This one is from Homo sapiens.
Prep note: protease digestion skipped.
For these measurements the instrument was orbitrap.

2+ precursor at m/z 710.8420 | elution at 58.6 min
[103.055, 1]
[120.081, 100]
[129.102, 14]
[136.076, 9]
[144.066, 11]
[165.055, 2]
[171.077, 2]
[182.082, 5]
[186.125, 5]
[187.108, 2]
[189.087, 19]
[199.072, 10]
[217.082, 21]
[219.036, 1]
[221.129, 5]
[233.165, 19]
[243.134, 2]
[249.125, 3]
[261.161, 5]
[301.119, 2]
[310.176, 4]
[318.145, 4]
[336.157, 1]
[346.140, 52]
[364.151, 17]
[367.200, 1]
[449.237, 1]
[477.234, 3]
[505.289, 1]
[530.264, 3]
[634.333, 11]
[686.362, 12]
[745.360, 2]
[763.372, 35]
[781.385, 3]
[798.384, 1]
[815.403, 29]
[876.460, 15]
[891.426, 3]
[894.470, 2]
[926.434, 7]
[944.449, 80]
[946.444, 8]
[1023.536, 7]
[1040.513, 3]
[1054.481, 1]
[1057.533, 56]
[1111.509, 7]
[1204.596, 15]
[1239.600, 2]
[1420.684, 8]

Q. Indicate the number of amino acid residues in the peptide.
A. A total of 11 residues.

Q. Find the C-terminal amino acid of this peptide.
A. Y = tyrosine.

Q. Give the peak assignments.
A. 120.08 is immonium F, 136.08 is immonium Y, 182.08 is y1, 186.13 is internal GK, 189.09 is a2, 199.07 is b2-H2O, 217.08 is b2, 221.13 is internal TF-CO, 233.17 is internal FI-CO, 243.13 is internal IE, 249.13 is internal TF, 261.16 is internal FI, 310.18 is y2, 336.16 is a3, 346.14 is b3-H2O, 364.15 is b3, 367.20 is y3, 449.24 is a4, 477.23 is b4, 505.29 is internal RYGK, 530.26 is y4, 686.36 is y5, 798.38 is y6-NH3, 815.40 is y6, 891.43 is b7, 926.43 is y7-H2O, 944.45 is y7, 1040.51 is y8-NH3, 1054.48 is b8, 1057.53 is y8, 1111.51 is b9, 1204.60 is y9, 1239.60 is b10, 1420.68 is precursor

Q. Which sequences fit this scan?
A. {"DTFIEERYGKY": 0.99}

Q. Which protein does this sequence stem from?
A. CTTNBP2 N-terminal-like protein (CTTNBP2NL, Q9P2B4), residues 38 to 48.

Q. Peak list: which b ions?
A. b2, b3, b4, b7, b8, b9 and b10.